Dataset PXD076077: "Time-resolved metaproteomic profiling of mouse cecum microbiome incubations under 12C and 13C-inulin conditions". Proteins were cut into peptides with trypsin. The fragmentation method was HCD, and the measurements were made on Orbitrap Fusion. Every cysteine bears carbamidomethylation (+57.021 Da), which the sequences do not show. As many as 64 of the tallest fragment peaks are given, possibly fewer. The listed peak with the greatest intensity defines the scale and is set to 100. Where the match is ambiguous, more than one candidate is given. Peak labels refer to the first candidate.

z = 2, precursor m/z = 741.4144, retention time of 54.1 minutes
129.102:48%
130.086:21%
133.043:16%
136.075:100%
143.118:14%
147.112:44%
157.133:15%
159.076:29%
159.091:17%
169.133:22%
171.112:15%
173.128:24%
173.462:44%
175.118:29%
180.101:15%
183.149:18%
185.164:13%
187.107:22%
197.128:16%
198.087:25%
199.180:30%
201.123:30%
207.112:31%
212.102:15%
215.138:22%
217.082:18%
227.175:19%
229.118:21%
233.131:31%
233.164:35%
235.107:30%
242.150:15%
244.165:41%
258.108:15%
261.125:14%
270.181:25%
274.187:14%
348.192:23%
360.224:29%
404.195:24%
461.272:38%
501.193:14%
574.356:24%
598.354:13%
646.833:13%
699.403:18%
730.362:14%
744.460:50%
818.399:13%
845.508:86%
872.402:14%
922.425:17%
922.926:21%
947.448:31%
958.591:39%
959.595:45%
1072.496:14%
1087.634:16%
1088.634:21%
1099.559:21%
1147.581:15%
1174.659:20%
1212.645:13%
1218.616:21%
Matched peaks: 147.112 = y1; 244.165 = y2; 598.354 = y6; 699.403 = y7; 1099.559 = y11; 1212.645 = y12; 270.181 = b3; 130.086 = y1-NH3; 129.102 = a2
Best candidate: VGILDADVTGPSIPK - 90%
Modified residues: none | Molecular formula: C66H112N16O22 | Calculated monoisotopic mass: 1480.8137 Da | Residues whose order the peaks leave open: V1-I3, D5-V8, G10-I13